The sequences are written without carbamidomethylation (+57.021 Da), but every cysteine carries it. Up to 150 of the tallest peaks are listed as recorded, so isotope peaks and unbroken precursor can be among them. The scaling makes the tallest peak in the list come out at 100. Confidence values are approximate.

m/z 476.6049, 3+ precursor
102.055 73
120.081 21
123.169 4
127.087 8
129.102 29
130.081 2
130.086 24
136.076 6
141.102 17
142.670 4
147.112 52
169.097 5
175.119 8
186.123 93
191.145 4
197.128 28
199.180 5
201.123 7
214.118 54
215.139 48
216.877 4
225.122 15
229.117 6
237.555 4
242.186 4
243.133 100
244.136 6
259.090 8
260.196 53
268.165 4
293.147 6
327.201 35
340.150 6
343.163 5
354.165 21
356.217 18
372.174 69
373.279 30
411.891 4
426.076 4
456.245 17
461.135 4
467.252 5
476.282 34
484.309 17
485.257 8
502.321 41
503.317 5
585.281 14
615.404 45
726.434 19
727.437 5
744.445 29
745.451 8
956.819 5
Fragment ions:
y1 +K 147.112
y2 +I 260.196
y3 +I 373.279
y4 +E 502.321
y5 +I 615.404
y6 +E 744.445
b2 +NV 214.118
b3 +L 327.201
b4 +E 456.245
b5 +E 585.281
y1-H2O 129.102
y1-NH3 130.086
y2-H2O 242.186
y4-H2O 484.309
y6-H2O 726.434
a2 186.123
internal EV-CO 201.123
internal LE-CO 215.139
internal LE-H2O 225.122
internal EV 229.117
internal LE 243.133
internal EE 259.090
internal LEE-H2O 354.165
internal IEI 356.217
internal LEE 372.174
internal EIEI 485.257
imm(E) 102.055
internal LE isotope 244.136
y6-H2O isotope 727.437
y6 isotope 745.451
Best candidate: NVLEEVEIEIIK [confident]
Molecular formula: C64H110N14O22
Calculated monoisotopic mass: 1426.7919 Da
Precursor mass error: +0.7 ppm
Matched intensity: 82%

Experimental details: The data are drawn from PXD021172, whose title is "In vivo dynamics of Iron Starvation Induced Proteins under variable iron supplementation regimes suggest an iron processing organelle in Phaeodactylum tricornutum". The sample was obtained from Phaeodactylum tricornutum. Recorded for this sample: material: cells. Proteins were proteolysed with trypsin. Acquired on Q Exactive Plus.